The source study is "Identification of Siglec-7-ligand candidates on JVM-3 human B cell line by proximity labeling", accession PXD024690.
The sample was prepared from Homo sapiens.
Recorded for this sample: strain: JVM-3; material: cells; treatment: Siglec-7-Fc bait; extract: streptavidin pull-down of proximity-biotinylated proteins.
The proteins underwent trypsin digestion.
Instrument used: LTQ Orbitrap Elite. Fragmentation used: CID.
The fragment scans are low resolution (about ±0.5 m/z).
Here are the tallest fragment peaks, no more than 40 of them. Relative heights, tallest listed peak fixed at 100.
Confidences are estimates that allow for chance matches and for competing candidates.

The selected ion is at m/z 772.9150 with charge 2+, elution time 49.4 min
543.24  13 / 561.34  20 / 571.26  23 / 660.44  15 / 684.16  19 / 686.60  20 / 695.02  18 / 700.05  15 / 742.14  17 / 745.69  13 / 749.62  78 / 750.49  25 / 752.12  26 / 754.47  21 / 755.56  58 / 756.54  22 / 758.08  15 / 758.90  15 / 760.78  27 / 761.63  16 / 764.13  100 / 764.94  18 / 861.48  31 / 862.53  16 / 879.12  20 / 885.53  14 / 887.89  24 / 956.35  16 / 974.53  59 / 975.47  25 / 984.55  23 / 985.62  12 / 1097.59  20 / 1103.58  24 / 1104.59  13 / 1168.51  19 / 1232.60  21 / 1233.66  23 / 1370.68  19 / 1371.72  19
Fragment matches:
ion	m/z
precursor-H2O++	764.13
y9	974.53
y8	861.48
y9 13C	975.47
y10	1103.58
b8	984.55
b4	571.26
y11	1232.60
y5	561.34
b9	1097.59
b10	1168.51
b12	1370.68
y12++	695.02
y8 13C	862.53
y6	660.44
b7	885.53
a4 or y5-H2O	543.24
y10 13C	1104.59
b8 13C	985.62
Top hit: [Formyl]-KREELSNVLAAMR - 0.70; or K[Formyl]REELSNVLAAMR - 0.15
Localization is not certain.